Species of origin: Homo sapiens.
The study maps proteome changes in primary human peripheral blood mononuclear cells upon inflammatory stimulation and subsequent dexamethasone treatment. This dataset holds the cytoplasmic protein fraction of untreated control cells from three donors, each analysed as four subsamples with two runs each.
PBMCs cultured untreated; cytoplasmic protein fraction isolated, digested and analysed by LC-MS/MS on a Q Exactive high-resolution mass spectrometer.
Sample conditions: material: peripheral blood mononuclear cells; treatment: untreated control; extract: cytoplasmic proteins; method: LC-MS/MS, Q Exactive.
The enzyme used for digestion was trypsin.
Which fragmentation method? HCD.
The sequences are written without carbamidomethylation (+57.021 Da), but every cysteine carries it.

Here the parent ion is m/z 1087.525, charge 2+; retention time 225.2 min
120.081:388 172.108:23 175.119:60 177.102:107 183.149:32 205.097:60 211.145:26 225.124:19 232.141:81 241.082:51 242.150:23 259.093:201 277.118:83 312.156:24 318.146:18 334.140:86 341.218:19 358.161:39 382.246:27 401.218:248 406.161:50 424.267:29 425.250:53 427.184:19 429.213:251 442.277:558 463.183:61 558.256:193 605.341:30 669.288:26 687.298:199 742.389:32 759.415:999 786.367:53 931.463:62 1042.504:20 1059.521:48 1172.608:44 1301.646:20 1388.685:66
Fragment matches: {"120.08": "F immonium", "175.12": "y1", "177.10": "internal-GF-CO", "183.15": "internal-PL-CO", "205.10": "internal-GF", "211.15": "internal-PL", "225.12": "b2", "232.14": "y2", "241.08": "internal-EE-H2O", "242.15": "internal-LQ", "259.09": "internal-EE", "277.12": "internal-FE", "318.15": "internal-PGY", "334.14": "internal-GFE", "358.16": "internal-EEV", "401.22": "a4", "406.16": "internal-FEE", "424.27": "y4-H2O", "425.25": "y4-NH3", "429.21": "b4", "442.28": "y4", "463.18": "internal-GFEE", "558.26": "b5", "605.34": "y5", "669.29": "b6-H2O", "687.30": "b6", "742.39": "y7-NH3", "759.42": "y7", "786.37": "b7", "931.46": "y9", "1042.50": "y10-NH3", "1059.52": "y10", "1172.61": "y11", "1301.65": "y12", "1388.69": "y13"}
Call: (pyro)-QLGFEEVSELQGDPGYPLGR - 99%
Mods: cyclisation to pyroglutamate on the N-terminus
Formula: C97H144N24O33
Cleavages seen: 14 of 19